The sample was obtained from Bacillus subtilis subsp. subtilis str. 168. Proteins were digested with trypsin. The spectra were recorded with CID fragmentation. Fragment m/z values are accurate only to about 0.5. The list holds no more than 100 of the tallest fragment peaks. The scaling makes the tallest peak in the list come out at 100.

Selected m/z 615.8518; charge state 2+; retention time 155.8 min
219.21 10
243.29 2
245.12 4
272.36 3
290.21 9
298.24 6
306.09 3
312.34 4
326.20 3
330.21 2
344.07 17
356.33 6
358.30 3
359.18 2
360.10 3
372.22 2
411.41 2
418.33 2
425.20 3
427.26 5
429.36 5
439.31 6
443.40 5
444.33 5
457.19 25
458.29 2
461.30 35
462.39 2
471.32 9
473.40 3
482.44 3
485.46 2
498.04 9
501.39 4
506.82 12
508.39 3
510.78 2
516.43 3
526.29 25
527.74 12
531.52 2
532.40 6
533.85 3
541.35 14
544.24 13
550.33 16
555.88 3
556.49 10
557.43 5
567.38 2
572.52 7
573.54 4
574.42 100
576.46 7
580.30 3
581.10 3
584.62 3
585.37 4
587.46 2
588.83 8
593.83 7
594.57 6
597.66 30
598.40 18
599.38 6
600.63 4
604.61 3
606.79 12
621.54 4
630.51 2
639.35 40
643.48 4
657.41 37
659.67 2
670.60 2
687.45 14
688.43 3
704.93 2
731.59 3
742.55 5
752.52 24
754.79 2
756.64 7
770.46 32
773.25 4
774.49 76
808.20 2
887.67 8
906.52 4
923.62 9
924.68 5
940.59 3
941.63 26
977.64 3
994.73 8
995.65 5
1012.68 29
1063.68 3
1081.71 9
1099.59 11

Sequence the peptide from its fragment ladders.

With a charge of 2+, the precursor at m/z 615.8518 amounts to 1229.689 Da as a neutral molecule.

y series, C-terminal residue first, counted from water plus a proton (19.018):
y2 219.21: +200.19 = perhaps A + E, or L/I + S, or T + V (order unknown)
y3 290.21: +71.00 = A
y 461.30: +171.09 = perhaps G + N (order unknown)
y 574.42: +113.12 = L/I
y 687.45: +113.03 = L/I
y 774.49: +87.04 = S
y 887.67: +113.18 = L/I
Subtracting the last y ion from MH+: 343.03 = a gap (residues unknown)

b ions read from the N-terminal end; the starting point is a proton (1.007):
b2 245.12: +244.11 = perhaps D + E, or F + P, or L/I + M, or M(+15.99) + P (order unknown)
b3 344.07: +98.95 = V
b4 457.19: +113.12 = L/I
b5 544.24: +87.05 = S
b6 657.41: +113.17 = L/I
b7 770.46: +113.05 = L/I
b 941.63: +171.17 = perhaps G + N (order unknown)
b 1012.68: +71.05 = A
b 1099.59: +86.91 = S
End of the b ladder to MH+ - H2O: 113.10 = L/I

These steps get as far as (244.11 Da)VLSLL(171.17 Da)ASL, leaving the gaps open. Mass does not tell L from I, so L stands for either.

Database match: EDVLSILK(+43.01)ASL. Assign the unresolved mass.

Gap 244.11 -> ED (244.070)
Gap 171.17 -> K(+43.01) (171.101)
Total: 1229.687 Da calculated, 1229.689 Da from the precursor.

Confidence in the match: fairly high, 90%
Marked peaks:
y2	219.21
b2	245.12
y3	290.21
b3-H2O	326.20
b3	344.07
b4-H2O	439.31
b4	457.19
b4 M+1	458.29
y4	461.30
y4 M+1	462.39
b8^2	471.32
b9^2	506.82
b5-H2O	526.29
b5	544.24
b10^2	550.33
y5	574.42
parent-H2O^2	606.79
b6-H2O	639.35
b6	657.41
y6	687.45
y6 M+1	688.43
b7-H2O	752.52
b7	770.46
y7	774.49
y8	887.67
b8-H2O	923.62
b8-H2O M+1	924.68
b8	941.63
b9	1012.68
b10-H2O	1081.71
b10	1099.59